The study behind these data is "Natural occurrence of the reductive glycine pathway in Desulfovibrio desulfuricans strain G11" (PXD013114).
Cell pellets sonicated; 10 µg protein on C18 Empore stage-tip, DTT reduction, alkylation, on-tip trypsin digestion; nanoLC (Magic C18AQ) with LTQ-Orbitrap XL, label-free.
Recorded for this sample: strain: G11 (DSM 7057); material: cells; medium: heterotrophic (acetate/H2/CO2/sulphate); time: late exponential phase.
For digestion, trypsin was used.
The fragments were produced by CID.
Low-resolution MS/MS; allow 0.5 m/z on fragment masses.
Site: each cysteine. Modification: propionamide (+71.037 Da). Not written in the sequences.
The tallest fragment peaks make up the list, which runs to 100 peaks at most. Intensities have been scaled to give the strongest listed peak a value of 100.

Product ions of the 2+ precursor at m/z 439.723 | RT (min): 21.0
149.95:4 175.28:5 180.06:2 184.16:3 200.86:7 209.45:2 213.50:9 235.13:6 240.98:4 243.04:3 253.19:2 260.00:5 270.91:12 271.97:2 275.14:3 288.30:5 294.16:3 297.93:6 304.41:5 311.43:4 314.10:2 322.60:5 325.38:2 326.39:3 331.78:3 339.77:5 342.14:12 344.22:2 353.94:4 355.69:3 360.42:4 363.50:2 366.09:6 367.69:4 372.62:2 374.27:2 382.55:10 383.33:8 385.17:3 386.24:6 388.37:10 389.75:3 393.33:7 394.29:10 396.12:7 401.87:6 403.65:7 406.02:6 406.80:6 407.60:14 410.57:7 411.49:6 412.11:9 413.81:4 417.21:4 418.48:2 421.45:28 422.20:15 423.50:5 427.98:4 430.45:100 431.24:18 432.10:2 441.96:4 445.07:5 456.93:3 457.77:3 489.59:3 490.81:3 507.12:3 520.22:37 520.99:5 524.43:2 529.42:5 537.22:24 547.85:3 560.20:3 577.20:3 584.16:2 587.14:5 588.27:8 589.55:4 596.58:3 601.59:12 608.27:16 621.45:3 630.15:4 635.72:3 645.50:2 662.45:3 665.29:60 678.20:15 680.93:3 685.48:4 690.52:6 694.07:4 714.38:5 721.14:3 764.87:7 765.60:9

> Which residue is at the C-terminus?
Lysine (K)

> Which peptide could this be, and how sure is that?
GGVGAVM(ox)GSK
ID confidence: very strong, 99%

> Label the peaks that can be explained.
mz,ion
253.19,b(4)-18
342.14,b(5)
430.45,parent-18^2+
520.22,y(5)-17
537.22,y(5)
588.27,b(7)
608.27,y(6)
665.29,y(7)

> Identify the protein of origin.
Aldehyde ferredoxin oxidoreductase C-terminal domain-containing protein (Defa_04250, A0ABQ0E5E6), residues 186 to 195.

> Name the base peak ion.
The signal at m/z 430.45 is annotated parent-18^2+: the whole peptide after loss of water.